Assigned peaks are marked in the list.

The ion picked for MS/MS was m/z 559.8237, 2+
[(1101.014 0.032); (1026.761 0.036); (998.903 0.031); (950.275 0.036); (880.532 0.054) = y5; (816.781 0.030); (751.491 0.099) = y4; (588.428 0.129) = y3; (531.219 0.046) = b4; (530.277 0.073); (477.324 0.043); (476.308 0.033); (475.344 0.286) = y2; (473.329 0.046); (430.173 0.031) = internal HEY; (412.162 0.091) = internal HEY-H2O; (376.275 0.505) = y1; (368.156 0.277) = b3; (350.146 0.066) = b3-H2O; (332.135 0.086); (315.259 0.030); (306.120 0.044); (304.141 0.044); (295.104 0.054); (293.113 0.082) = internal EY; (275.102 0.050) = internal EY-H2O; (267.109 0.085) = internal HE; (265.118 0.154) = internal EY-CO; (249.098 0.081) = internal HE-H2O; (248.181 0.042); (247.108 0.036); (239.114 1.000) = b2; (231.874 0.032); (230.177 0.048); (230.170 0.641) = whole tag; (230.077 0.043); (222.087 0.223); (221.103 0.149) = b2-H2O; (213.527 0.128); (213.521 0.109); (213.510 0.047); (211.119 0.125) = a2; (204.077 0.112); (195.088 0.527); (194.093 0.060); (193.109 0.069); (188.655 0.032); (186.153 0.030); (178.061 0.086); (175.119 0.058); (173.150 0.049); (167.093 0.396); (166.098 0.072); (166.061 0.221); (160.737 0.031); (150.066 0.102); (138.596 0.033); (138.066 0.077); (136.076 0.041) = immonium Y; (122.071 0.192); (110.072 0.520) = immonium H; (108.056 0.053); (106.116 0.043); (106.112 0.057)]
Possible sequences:
* THEYLVK(tmt) | 98%
Formula: C49[13C]4H84N11[15N]O14
Theoretical neutral mass: 1117.6334 Da
Mass error: -0.5 ppm
Intensity explained: 55%
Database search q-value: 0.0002
Protein match: SD06626p (Chro, Q8T9D1)
Species: Drosophila melanogaster
Residues the ladder does not order: T1-H2

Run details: Organism of origin: Drosophila melanogaster. Experimental condition: material: whole embryos; time: 3-5 h after egg laying (post-MZT); extract: iPOND streptavidin pull-down of EdU-labelled nascent chromatin; multiplexed conditions: EdU pulse and thymidine chase replicates. The digest was prepared with trypsin. Fragmentation | HCD.